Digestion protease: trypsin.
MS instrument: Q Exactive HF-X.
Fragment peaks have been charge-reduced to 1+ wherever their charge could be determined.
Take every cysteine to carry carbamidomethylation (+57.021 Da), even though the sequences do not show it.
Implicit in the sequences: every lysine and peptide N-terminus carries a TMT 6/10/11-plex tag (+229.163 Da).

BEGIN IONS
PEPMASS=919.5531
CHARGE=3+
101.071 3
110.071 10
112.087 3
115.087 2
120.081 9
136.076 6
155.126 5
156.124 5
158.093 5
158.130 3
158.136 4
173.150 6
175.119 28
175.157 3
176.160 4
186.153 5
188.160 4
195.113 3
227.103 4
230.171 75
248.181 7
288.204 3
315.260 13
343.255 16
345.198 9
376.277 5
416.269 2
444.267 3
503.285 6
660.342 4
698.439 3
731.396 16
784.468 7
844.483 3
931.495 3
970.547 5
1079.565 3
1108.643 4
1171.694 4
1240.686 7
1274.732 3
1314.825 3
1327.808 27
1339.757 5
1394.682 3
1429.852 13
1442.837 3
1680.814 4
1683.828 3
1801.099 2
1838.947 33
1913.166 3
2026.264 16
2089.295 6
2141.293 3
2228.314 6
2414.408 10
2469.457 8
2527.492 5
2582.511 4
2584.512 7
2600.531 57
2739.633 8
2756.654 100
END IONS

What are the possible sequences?
ICLDILKDKWSPALQIR
Assignment confidence: very high
Alternative assignments: none found

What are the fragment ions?
* 101.071 = immonium Q
* 112.087 = immonium R-NH3
* 158.093 = y1-NH3
* 175.119 = y1
* 230.171 = whole tag
* 288.204 = y2
* 315.260 = a1
* 343.255 = b1
* 503.285 = b2
* 731.396 = b4
* 784.468 = y7
* 844.483 = b5
* 970.547 = y8
* 1314.825 = b7
* 1327.808 = y9
* 1429.852 = b8
* 1442.837 = y10
* 1913.166 = y12
* 2026.264 = y13
* 2141.293 = y14
* 2228.314 = b13
* 2414.408 = y16
* 2469.457 = b15
* 2756.654 = precursor

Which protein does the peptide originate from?
Ubiquitin-conjugating enzyme E2 N (UBE2N, P61088), residues 86 to 102.

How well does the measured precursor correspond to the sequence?
By calculation the m/z is 919.5536, which means an error of -0.6 ppm.

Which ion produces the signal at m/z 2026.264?
The m/z 2026.264 peak is y13, meaning the last 13 residues (ILKDKWSPALQIR), charge 1+.

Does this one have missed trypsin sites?
Missed after K7 and K9; count 2.